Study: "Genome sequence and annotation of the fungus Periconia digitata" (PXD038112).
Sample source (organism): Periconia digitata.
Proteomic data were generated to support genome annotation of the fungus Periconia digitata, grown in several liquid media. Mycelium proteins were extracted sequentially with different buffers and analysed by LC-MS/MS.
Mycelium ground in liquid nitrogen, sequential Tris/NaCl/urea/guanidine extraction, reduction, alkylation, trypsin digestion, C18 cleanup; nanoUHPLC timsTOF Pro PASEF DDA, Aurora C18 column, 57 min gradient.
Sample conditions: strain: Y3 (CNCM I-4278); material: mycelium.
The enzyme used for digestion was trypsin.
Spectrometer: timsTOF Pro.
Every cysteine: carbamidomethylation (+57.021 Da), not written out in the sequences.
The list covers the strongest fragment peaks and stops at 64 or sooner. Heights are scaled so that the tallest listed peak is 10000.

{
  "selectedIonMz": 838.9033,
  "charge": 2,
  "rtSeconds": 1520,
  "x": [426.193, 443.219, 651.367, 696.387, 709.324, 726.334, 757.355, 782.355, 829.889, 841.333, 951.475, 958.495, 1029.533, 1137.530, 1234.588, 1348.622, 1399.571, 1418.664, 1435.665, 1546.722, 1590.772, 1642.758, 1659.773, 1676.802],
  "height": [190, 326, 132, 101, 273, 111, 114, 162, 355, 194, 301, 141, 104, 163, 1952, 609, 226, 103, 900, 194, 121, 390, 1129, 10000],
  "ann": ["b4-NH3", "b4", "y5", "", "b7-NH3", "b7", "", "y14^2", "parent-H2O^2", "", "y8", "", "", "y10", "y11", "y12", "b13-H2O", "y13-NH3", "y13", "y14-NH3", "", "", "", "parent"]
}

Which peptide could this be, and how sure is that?
LQSNPGEDNADYLLK, 99%

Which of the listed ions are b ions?
b4 and b7.

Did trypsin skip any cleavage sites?
It has none.

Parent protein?
Tubulin-specific chaperone A (PDIGIT_LOCUS8440, A0A9W4XNW0), residues 38 to 52.